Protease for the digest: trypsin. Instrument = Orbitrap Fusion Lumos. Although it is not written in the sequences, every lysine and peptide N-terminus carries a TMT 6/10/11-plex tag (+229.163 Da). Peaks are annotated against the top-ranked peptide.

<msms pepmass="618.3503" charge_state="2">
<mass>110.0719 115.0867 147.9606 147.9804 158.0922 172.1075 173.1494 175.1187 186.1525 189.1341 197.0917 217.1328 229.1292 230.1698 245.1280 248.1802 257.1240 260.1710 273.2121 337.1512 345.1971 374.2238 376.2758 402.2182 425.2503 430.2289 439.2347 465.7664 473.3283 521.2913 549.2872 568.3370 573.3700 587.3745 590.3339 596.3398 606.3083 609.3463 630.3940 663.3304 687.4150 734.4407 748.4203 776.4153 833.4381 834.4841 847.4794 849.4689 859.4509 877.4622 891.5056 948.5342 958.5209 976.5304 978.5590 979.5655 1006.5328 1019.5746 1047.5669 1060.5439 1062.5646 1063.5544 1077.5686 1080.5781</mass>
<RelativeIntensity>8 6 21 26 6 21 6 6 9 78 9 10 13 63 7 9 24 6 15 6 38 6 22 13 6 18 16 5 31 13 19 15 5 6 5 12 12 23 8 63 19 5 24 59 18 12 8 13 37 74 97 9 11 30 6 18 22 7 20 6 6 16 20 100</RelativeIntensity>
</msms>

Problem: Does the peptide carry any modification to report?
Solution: Yes. Mods: methylation on R10.

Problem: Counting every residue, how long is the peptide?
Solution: 10 residues long.

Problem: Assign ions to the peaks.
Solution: 189.1341 [y1 +R(me)], 260.1710 [y2 +A], 573.3700 [y5 +LTV], 630.3940 [y6 +G], 687.4150 [y7 +G], 834.4841 [y8 +F], 891.5056 [y9 +G], 345.1971 [b1 +D], 402.2182 [b2 +G], 549.2872 [b3 +F], 606.3083 [b4 +G], 663.3304 [b5 +G], 776.4153 [b6 +L], 877.4622 [b7 +T], 976.5304 [b8 +V], 1047.5669 [b9 +A], 172.1075 [y1-NH3], 859.4509 [b7-H2O], 958.5209 [b8-H2O], 374.2238 [a2], 521.2913 [a3], 748.4203 [a6], 849.4689 [a7], 948.5342 [a8], 1019.5746 [a9], 609.3463 [prec-H2O++], 230.1698 [cleaved tag]

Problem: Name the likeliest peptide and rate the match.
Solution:
#1 DGFGGLTVAR(me), strong, 90%

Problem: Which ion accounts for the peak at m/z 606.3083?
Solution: Peak m/z 606.3083 -> b4: the first 4 residues (DGFG), charge 1+.

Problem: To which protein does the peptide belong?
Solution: Far upstream element binding protein 3 (FUBP3, A0A8C0N646), residues 293 to 302.